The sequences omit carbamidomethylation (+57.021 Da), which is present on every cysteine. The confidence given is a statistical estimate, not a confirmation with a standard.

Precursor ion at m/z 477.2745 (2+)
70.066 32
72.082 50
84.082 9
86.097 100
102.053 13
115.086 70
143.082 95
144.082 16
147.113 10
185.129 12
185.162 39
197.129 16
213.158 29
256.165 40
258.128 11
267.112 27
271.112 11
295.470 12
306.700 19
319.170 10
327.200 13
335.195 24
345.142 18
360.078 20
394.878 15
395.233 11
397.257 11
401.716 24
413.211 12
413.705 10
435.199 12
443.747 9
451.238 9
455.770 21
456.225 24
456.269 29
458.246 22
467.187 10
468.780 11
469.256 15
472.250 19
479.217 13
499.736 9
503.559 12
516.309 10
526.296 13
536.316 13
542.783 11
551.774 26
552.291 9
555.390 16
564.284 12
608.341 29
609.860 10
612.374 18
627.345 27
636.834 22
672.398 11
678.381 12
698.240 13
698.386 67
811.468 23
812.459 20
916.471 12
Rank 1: (carb)-VLATLHEK
Probability correct: 85%
Alternative assignments: nothing close
Chemical formula: C42H72N12O13
Calculated mass: 952.5342 Da
Error: +0.3 ppm
Matched intensity: 39%
Source protein: glutathione transferase (L484_009075, W9QWQ9)
Protein positions: 18-25
Assignments: [(86.097, "imm L/I"), (143.082, "b1"), (115.086, "a1"), (698.386, "y6"), (72.082, "imm V"), (256.165, "b2"), (627.345, "y5"), (811.468, "y7"), (327.200, "b3"), (526.296, "y4"), (678.381, "b6"), (413.211, "y3"), (147.113, "y1"), (84.082, "imm K-NH3")]

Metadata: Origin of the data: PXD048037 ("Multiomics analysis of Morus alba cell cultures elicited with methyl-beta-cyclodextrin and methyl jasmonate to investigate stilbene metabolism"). The analysed material came from Morus alba. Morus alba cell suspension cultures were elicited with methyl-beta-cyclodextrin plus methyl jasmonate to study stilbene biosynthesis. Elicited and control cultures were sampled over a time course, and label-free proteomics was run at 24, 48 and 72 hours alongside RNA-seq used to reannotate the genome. The sample: material: suspension culture cells; extract: total protein, phenol extraction, tryptic digest. Digestion enzyme: trypsin. These are CID spectra acquired on 6550 iFunnel Q-TOF LC/MS.